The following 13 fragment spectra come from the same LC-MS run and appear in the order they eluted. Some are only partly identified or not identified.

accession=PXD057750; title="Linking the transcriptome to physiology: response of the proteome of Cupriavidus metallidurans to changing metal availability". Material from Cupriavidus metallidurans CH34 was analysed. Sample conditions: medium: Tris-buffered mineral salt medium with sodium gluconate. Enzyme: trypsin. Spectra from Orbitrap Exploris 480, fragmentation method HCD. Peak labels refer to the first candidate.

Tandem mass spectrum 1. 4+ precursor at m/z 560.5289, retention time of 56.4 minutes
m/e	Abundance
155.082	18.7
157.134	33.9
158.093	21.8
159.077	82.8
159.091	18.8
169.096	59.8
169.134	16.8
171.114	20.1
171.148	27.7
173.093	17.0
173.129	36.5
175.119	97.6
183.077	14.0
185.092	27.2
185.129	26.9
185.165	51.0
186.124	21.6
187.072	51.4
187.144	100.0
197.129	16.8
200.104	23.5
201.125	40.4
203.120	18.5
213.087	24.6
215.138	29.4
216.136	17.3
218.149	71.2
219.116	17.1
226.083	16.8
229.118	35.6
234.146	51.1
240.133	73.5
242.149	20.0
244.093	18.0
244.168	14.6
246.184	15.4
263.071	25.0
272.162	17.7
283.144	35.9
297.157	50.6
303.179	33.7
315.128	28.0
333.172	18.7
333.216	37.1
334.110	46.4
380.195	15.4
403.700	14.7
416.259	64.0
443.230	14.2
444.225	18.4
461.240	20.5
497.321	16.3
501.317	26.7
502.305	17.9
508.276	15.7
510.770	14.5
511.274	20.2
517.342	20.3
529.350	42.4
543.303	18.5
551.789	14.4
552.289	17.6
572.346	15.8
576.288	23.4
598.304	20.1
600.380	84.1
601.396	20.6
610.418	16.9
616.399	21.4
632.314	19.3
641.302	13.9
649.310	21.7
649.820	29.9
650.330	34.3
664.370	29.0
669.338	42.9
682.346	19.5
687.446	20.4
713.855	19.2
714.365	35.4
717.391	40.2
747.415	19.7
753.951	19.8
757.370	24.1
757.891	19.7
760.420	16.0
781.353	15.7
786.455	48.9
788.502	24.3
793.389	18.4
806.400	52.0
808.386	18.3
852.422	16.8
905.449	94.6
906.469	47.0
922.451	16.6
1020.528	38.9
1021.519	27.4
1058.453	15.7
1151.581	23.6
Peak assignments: 218.149 is y2, 333.172 is y3, 461.240 is y4, 598.304 is y5, 200.104 is y5^3+, 669.338 is y6, 806.400 is y7, 403.700 is y7^2+, 1020.528 is y9, 510.770 is y9^2+, 1151.581 is y10, 576.288 is y10^2+, 649.820 is y11^2+, 713.855 is y13^2+, 757.370 is y14^2+, 159.077 is b2, 201.125 is y2-NH3, 443.230 is y4-H2O, 641.302 is y11-NH3^2+, 240.133 is b3-H2O, 852.422 is b10-H2O, 297.157 is int. PAQ
Potential peptides:
#1 GTVPAQTASGAFMTLHAHQDAK	99%
Share of listed intensity explained: 24%; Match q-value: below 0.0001; Protein: Copper chaperone PCu(A)C (Rmet_0137, Q1LS53)

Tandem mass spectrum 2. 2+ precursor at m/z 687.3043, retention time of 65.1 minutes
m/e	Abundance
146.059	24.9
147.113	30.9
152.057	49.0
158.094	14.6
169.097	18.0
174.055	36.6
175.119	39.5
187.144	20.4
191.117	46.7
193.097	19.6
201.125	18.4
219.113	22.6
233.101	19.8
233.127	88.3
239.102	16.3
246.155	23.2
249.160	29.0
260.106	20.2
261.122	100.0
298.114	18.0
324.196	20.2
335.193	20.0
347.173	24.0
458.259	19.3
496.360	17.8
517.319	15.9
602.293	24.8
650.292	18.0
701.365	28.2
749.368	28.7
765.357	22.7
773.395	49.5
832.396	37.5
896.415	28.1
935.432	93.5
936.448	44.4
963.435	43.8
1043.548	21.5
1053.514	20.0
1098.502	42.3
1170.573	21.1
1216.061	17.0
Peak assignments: 175.119 is y1, 650.292 is y6, 219.113 is b2, 347.173 is b3, 158.094 is y1-NH3, 832.396 is y8-CH4SO, 963.435 is y9-CH4SO, 191.117 is a2
Potential peptides:
#1 AFQMM(+15.99)VEAGSMR	55%
#2 AFQM(+15.99)MVEAGSMR	35%
Protein: Octaprenyl diphosphate synthase (ispB, Q1LIP7)

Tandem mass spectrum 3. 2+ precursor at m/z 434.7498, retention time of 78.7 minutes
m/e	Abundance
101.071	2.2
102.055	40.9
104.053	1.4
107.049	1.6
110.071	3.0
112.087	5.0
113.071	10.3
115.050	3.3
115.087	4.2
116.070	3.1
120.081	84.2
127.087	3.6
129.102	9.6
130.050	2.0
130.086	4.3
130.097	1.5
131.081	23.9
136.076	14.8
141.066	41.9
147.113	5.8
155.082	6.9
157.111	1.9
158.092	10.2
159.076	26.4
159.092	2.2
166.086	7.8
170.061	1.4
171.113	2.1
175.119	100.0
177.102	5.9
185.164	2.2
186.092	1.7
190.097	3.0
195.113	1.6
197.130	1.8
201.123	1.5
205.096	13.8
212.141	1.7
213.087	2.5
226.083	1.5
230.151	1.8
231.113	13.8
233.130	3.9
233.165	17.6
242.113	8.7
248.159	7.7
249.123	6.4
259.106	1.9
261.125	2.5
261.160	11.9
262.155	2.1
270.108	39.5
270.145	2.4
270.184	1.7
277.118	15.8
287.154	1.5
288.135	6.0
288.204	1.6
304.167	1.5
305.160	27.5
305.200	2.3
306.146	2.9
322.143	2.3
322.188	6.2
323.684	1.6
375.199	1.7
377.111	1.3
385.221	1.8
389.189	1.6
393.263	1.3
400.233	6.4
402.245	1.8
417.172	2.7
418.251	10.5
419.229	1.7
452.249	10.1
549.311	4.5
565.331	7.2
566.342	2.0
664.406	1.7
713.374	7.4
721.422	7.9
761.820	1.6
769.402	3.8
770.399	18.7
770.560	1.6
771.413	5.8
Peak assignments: 147.113 is y1, 248.159 is y2, 452.249 is y4, 565.331 is y5, 664.406 is y6, 721.422 is y7, 205.096 is b2, 304.167 is b3, 129.102 is y1-H2O, 130.086 is y1-NH3, 230.151 is y2-H2O, 177.102 is a2, 288.135 is int. GFT-H2O, 306.146 is int. GFT, 419.229 is int. IGFT, 120.081 is immonium F
Potential peptides:
#1 FGVIGFTK	99%
Share of listed intensity explained: 23%; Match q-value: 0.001; Protein: 3-oxoacyl-(Acyl-carrier-protein) reductase (3-ketoacyl-acyl carrier protein reductase) (fabG, Q1LIU7)

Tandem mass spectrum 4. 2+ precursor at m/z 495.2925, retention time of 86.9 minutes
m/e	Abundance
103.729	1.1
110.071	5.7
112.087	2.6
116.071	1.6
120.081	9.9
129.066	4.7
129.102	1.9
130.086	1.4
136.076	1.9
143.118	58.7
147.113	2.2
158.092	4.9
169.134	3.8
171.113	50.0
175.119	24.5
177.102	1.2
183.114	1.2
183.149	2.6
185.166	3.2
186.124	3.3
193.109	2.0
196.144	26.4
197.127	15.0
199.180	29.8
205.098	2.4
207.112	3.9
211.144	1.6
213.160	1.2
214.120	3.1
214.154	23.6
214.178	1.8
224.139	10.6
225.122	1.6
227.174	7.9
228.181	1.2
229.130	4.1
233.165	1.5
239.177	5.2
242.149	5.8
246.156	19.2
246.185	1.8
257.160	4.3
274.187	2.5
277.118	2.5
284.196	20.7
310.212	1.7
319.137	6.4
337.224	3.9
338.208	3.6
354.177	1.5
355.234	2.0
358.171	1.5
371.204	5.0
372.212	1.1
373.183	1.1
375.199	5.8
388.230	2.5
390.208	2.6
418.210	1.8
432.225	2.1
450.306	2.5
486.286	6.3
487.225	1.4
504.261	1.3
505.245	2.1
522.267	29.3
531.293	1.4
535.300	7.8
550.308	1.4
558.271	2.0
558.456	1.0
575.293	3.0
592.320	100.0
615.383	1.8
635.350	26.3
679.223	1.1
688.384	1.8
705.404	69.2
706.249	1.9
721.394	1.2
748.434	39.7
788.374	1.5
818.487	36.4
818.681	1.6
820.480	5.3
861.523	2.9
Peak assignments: 175.119 is y1, 246.156 is y2, 375.199 is y3, 522.267 is y4, 635.350 is y5, 748.434 is y6, 861.523 is y7, 242.149 is b2, 355.234 is b3, 615.383 is b5, 158.092 is y1-NH3, 229.130 is y2-NH3, 358.171 is y3-NH3, 504.261 is y4-H2O, 505.245 is y4-NH3, 224.139 is b2-H2O, 225.122 is b2-NH3, 337.224 is b3-H2O, 338.208 is b3-NH3, 450.306 is b4-H2O, 214.154 is a2, 486.286 is p-H2O^2+, 112.087 is immonium R-NH3, 120.081 is immonium F
Potential peptides:
#1 QILLFEAR	99%
Share of listed intensity explained: 30%; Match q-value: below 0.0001; Protein: Transcription termination/antitermination protein NusA (nusA, Q1LLR5)
Further peaks fit a co-eluting peptide: AVIIGFNVR (2+), giving 171.113 is b2, 274.187 is y2, 284.196 is b3, 388.230 is y3, 535.300 is y4, 592.320 is y5, 705.404 is y6, 818.487 is y7

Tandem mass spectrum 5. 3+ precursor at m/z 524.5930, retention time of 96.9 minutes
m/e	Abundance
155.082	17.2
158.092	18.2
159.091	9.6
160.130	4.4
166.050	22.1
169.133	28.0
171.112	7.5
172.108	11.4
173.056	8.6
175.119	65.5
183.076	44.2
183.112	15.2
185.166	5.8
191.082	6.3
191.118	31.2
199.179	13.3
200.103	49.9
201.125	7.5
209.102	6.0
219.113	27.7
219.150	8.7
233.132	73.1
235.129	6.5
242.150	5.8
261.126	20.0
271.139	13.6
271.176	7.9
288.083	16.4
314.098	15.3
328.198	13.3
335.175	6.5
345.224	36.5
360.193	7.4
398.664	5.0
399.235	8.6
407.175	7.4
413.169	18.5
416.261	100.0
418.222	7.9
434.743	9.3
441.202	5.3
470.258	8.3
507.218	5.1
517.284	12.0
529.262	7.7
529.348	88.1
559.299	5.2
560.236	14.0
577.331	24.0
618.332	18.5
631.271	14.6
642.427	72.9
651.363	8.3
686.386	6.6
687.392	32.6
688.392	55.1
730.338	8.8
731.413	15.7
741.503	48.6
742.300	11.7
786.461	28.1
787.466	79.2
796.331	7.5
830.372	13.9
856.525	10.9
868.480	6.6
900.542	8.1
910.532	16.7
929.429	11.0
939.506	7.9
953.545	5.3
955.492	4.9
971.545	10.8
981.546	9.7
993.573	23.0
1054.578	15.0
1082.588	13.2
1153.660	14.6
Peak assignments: 175.119 is y1, 618.332 is y5, 731.413 is y6, 868.480 is y7, 434.743 is y7^2+, 939.506 is y8, 470.258 is y8^2+, 173.056 is b2, 288.083 is b3, 158.092 is y1-NH3, 159.091 is immonium W
Potential peptides:
#1 DGDITMAHLGIWSR	90%
Share of listed intensity explained: 12%; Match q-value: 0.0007; Protein: Polysaccharide deacetylase (Rmet_2067, Q1LLN0)
Further peaks fit a co-eluting peptide: M(+15.99)IVGLVGWR (2+), giving 261.126 is b2, 360.193 is b3, 418.222 is y3, 517.284 is y4, 686.386 is b7, 687.392 is y6, 786.461 is y7

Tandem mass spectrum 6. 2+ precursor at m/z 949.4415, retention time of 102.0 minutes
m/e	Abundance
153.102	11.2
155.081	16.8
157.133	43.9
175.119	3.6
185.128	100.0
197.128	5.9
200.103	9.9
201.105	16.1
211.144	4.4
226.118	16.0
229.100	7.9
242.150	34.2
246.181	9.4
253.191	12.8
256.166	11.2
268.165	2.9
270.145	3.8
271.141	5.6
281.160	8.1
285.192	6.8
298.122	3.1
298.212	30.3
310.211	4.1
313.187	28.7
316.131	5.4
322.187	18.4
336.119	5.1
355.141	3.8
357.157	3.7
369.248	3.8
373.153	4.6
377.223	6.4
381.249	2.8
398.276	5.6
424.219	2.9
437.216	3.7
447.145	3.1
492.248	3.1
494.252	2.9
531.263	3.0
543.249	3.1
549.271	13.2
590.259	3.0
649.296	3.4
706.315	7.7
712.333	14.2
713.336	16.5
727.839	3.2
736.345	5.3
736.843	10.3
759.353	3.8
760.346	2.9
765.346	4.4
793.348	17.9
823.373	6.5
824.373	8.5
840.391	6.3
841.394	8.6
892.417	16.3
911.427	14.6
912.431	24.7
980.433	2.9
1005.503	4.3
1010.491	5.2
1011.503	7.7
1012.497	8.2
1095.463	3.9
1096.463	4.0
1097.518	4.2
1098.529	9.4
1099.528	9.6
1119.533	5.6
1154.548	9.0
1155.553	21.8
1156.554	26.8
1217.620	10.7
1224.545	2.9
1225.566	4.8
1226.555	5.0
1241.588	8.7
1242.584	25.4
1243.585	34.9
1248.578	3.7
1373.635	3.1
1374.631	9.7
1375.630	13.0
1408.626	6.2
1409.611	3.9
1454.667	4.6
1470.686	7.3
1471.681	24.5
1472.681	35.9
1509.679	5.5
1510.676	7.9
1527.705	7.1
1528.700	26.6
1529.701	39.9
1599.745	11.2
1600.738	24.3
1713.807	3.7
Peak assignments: 175.119 is y1, 322.187 is y2, 437.216 is y3, 649.296 is y5, 706.315 is y6, 793.348 is y7, 892.417 is y8, 1005.503 is y9, 1119.533 is y10, 1248.578 is y11, 1408.626 is y12, 1509.679 is y13, 185.128 is b2, 242.150 is b3, 494.252 is y9-H2O^2+, 157.133 is a2, 1510.676 is y13 13C
Potential peptides:
#1 ALGFTC(+57.02)ENIVSGPDDFR	99%
Share of listed intensity explained: 25%; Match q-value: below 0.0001; Protein: Succinyl-diaminopimelate desuccinylase (dapE, Q1LNH3)

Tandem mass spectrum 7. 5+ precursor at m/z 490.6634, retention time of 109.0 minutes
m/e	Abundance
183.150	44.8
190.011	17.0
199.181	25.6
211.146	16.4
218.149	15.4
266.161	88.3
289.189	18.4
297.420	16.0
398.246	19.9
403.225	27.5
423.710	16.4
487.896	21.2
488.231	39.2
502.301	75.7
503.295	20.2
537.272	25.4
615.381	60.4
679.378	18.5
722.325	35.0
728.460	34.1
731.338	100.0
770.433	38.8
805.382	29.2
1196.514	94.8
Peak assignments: 218.149 is y2, 289.189 is y3, 403.225 is y4, 502.301 is y5, 615.381 is y6, 728.460 is y7, 266.161 is b2, 537.272 is b9^2+, 731.338 is b13^2+, 487.896 is b13^3+, 722.325 is b13-H2O^2+
Potential peptides:
#1 HKPEFTPHVDTGDFIIIVNAAK	90%
Share of listed intensity explained: 56%; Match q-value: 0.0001; Protein: Large ribosomal subunit protein uL13 (rplM, Q1LRD0)

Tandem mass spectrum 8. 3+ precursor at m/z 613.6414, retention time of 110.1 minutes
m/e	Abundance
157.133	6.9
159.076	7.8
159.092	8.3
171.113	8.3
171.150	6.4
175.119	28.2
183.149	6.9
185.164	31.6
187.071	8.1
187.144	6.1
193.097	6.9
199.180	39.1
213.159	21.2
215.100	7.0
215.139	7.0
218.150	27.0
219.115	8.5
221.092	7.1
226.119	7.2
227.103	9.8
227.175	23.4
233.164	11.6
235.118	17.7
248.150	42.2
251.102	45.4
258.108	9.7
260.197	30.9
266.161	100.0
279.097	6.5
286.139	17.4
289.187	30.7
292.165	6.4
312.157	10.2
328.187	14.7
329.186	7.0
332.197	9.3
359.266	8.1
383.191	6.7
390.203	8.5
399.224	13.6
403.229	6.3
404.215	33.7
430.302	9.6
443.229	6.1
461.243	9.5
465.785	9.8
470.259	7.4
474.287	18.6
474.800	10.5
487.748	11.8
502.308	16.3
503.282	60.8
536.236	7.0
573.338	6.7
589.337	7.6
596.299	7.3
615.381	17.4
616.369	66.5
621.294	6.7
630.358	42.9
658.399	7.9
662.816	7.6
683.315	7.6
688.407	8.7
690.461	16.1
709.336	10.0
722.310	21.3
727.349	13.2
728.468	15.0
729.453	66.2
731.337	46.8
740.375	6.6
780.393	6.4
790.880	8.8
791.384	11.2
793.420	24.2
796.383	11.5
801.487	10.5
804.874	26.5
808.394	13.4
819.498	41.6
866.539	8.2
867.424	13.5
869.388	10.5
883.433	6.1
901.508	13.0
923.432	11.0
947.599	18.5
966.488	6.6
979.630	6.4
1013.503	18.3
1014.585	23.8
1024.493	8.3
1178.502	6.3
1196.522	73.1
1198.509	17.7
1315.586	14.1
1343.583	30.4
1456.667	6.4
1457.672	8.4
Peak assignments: 175.119 is y1, 573.338 is y5, 630.358 is y6, 793.420 is y7, 1013.503 is y9, 727.349 is b7, 883.433 is b9, 709.336 is b7-H2O, 808.394 is b8-H2O, 183.149 is a2
Potential peptides:
#1 LPDVAC(+57.02)AVGYYGVGIER	90%
Share of listed intensity explained: 10%; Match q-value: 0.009; Protein: Dienelactone hydrolase (Carboxymethylenebutenolidase) (Rmet_3321, Q1LI33)
Further peaks fit a co-eluting peptide: DYKEFLAVLK (2+), giving 260.197 is y2, 279.097 is b2, 359.266 is y3, 430.302 is y4, 536.236 is b4, 690.461 is y6, 819.498 is y7, 867.424 is b7, 947.599 is y8, 966.488 is b8

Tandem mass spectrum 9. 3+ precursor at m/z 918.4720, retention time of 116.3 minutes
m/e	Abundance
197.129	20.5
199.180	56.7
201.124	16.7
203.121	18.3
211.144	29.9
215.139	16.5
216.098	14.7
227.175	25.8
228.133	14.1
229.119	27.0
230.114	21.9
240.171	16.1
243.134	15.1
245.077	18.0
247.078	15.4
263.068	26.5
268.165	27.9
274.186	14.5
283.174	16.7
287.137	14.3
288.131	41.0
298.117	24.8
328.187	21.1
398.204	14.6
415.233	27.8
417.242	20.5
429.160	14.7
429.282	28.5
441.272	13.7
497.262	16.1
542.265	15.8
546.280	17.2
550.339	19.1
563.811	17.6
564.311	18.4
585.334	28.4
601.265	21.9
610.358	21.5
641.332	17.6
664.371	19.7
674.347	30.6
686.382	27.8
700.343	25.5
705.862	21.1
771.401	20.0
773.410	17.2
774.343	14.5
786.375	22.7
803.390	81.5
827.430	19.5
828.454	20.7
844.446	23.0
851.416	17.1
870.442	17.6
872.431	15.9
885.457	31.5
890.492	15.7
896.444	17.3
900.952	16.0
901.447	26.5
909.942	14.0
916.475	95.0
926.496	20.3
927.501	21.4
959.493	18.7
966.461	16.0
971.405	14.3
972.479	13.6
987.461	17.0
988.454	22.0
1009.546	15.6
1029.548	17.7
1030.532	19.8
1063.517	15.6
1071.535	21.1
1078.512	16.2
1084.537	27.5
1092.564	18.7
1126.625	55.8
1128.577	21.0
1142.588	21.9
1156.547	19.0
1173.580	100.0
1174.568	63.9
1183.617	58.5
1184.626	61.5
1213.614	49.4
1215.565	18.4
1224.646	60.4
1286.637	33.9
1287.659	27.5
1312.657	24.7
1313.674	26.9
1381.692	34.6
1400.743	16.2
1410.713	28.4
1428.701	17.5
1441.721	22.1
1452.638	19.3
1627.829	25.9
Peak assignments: 417.242 is y3, 546.280 is y4, 674.347 is y5, 803.390 is y6, 916.475 is y7, 1029.548 is y8, 1126.625 is y9, 563.811 is y9^2+, 1183.617 is y10, 1312.657 is y11, 227.175 is b2, 664.371 is b7, 827.430 is b8, 926.496 is b9, 1213.614 is b12, 1441.721 is b14, 1627.829 is b16, 287.137 is y2-NH3, 786.375 is y6-NH3, 1009.546 is b10-H2O, 199.180 is a2, 230.114 is int. GAT, 268.165 is int. GPI, 564.311 is y9^2+ 13C, 927.501 is b9 13C, 1184.626 is y10 13C
Potential peptides:
#1 LIGATAHYVTADLDEGPIIEQEIER	99%
Share of listed intensity explained: 34%; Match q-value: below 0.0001; Protein: Formyltetrahydrofolate deformylase (purU, Q1LL61)

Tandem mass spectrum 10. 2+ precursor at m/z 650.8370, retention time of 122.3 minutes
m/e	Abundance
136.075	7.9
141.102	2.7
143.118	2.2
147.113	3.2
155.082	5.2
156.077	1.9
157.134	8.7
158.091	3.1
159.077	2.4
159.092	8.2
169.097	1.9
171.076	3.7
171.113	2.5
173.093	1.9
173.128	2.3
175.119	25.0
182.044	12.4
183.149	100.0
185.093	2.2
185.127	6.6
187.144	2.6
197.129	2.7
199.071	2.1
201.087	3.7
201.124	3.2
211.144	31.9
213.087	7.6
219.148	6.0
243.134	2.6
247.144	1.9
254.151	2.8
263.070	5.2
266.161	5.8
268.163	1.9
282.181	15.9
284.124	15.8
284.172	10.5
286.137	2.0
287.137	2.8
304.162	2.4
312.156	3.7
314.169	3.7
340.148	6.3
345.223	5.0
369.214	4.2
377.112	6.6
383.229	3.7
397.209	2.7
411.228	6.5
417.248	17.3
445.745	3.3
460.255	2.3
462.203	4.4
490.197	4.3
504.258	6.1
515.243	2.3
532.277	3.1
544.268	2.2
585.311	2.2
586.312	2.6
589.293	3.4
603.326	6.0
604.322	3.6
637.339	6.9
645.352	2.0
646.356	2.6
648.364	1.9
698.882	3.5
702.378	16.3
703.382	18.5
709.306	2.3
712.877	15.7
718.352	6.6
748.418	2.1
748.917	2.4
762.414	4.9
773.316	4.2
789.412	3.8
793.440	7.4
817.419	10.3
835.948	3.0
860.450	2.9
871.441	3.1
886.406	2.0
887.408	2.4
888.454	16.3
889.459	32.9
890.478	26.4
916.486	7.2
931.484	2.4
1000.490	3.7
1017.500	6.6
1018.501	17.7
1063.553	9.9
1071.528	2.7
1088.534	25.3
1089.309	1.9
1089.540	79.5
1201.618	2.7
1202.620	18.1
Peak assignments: 175.119 is y1, 637.339 is y4, 793.440 is y6, 890.478 is y7, 445.745 is y7^2+, 340.148 is b3, 158.091 is y1-NH3, 586.312 is y10-H2O^2+, 213.087 is a2, 312.156 is a3, 136.075 is immonium Y, 159.092 is immonium W
Potential peptides:
#1 (-17.03)-QEVAPGVYWLR	90%
Share of listed intensity explained: 13%; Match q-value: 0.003; Protein: Metallo-beta-lactamase superfamily protein (Rmet_0101, Q1LS89)
Further peaks fit a co-eluting peptide: DM(+15.99)GGIPDAIFVVDVGYHK (3+), giving 147.113 is y1, 263.070 is b2, 284.172 is y2, 377.112 is b4, 490.197 is b5, 718.352 is y6, 817.419 is y7, 916.486 is y8, 1063.553 is y9

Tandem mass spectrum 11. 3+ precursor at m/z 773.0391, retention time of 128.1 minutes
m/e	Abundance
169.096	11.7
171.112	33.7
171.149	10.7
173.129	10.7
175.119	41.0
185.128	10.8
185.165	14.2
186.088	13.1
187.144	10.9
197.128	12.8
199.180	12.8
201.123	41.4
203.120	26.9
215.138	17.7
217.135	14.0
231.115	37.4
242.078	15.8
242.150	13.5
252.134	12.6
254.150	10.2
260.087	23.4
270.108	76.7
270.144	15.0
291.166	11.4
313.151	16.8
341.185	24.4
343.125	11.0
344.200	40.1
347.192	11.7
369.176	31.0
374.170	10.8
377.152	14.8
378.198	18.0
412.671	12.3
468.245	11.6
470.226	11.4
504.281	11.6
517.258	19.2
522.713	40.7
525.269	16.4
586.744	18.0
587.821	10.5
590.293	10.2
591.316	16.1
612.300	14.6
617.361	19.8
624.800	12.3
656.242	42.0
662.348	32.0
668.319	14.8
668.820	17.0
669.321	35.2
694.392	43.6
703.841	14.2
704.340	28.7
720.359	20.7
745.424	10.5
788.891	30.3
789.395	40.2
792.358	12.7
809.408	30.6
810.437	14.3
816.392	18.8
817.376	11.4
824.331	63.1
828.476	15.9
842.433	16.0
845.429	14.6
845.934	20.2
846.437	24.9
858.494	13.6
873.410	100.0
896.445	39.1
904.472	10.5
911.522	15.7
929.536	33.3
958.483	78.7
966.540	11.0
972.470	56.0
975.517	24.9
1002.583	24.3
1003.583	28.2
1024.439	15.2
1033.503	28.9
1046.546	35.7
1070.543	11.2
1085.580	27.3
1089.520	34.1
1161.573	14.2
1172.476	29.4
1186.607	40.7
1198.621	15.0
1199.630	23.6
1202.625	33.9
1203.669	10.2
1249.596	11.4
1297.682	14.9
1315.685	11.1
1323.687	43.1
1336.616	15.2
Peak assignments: 347.192 is y3, 591.316 is y5, 720.359 is y6, 904.472 is y8, 975.517 is y9, 1046.546 is y10, 656.242 is b6, 377.152 is b7^2+, 824.331 is b8, 412.671 is b8^2+, 522.713 is b10^2+, 1172.476 is b12, 586.744 is b12^2+, 201.123 is y2-NH3, 958.483 is y9-NH3, 186.088 is int. GAG, 242.150 is int. VAA
Potential peptides:
#1 HC(+57.02)TAADPAYGAGVAAAIEMIEAK	99%
Share of listed intensity explained: 21%; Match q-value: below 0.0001; Protein: catalase (katA, Q1LBL8)

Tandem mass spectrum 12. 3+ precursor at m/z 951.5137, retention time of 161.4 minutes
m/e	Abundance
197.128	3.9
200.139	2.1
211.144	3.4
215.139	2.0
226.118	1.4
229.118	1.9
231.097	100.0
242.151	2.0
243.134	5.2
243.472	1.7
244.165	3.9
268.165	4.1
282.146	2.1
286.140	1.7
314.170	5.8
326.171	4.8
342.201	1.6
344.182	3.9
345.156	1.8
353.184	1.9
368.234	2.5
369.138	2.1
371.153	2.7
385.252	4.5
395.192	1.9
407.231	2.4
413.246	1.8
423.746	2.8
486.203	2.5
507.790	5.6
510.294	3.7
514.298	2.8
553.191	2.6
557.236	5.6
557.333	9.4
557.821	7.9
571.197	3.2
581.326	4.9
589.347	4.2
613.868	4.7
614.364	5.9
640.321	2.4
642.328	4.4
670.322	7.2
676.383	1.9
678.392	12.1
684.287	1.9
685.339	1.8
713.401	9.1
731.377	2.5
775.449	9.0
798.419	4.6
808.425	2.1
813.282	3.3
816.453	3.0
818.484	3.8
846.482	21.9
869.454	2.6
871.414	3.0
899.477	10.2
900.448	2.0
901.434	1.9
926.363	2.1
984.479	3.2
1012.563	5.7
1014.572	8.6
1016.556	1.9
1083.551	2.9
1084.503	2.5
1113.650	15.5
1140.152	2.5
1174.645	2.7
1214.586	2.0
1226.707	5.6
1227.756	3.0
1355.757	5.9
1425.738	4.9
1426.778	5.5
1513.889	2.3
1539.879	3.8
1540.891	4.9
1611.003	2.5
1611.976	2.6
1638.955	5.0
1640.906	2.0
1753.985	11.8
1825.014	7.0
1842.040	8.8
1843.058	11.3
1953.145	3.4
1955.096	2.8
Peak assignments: 231.097 is y2, 344.182 is y3, 1214.586 is y11, 899.477 is y26^3+, 589.347 is b5, 676.383 is b6, 775.449 is b7, 846.482 is b8, 423.746 is b8^2+, 1014.572 is b10, 507.790 is b10^2+, 1113.650 is b11, 557.333 is b11^2+, 1226.707 is b12, 613.868 is b12^2+, 1355.757 is b13, 678.392 is b13^2+, 1426.778 is b14, 1539.879 is b15, 1638.955 is b16, 1753.985 is b17, 1825.014 is b18, 1953.145 is b19, 326.171 is y3-H2O, 557.236 is y5-H2O, 818.484 is a8, 197.128 is int. PV, 200.139 is int. AK, 211.144 is int. LP, 215.139 is int. LE-CO, 229.118 is int. VE, 243.134 is int. LE, 268.165 is int. VAP, 286.140 is int. VDA, 314.170 is int. LEA, 342.201 is int. VLE, 486.203 is int. PVEC(+57.02), 510.294 is int. PAVLE, 581.326 is int. PAVLEA, 670.322 is int. PVEC(+57.02)AL, 614.364 is b12^2+ 13C, 1540.891 is b15 13C
Potential peptides:
#1 RGYLVSVAPAVLEALVDAKPVEC(+57.02)ALPD	99%
Share of listed intensity explained: 68%; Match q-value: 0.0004; Protein: Cys-tRNA(Pro)/Cys-tRNA(Cys) deacylase (Rmet_0518, Q1LR22)

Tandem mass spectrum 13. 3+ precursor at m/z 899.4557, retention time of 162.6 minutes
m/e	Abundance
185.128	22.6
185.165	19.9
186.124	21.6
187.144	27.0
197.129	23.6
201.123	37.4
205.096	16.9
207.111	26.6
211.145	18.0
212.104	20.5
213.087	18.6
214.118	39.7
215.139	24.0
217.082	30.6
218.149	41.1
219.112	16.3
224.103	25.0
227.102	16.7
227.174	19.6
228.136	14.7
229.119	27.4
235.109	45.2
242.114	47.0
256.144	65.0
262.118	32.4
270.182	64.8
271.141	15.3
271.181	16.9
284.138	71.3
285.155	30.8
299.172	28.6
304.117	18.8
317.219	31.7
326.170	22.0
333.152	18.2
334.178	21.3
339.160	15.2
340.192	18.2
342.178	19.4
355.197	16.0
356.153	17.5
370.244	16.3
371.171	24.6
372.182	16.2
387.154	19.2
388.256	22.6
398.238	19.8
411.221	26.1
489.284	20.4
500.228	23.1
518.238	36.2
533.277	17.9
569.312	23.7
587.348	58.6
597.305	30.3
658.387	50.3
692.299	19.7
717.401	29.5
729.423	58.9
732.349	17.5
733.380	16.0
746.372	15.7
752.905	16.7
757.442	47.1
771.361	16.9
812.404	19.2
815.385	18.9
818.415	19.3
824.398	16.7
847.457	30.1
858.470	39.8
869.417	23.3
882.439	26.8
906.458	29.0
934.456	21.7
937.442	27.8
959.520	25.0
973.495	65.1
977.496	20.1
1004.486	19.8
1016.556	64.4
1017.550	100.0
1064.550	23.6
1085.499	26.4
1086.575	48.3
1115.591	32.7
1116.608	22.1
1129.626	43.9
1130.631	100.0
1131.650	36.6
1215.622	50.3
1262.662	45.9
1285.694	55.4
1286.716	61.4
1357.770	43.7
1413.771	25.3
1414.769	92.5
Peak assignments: 218.149 is y2, 317.219 is y3, 388.256 is y4, 587.348 is y6, 658.387 is y7, 729.423 is y8, 858.470 is y9, 973.495 is y10, 1086.575 is y11, 1215.622 is y12, 217.082 is b2, 304.117 is b3, 937.442 is b10, 201.123 is y2-NH3, 370.244 is y4-H2O, 387.154 is b4-H2O, 692.299 is b7-H2O, 214.118 is int. AAA, 228.136 is int. GGI, 262.118 is int. FGG, 271.141 is int. AAQ, 299.172 is int. QAV, 342.178 is int. AAAQ
Potential peptides:
#1 TDSTSAFGGIIAFNVELDEAAAQAVAK	99%
Share of listed intensity explained: 26%; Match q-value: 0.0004; Protein: Bifunctional purine biosynthesis protein PurH (purH, Q1LRB3)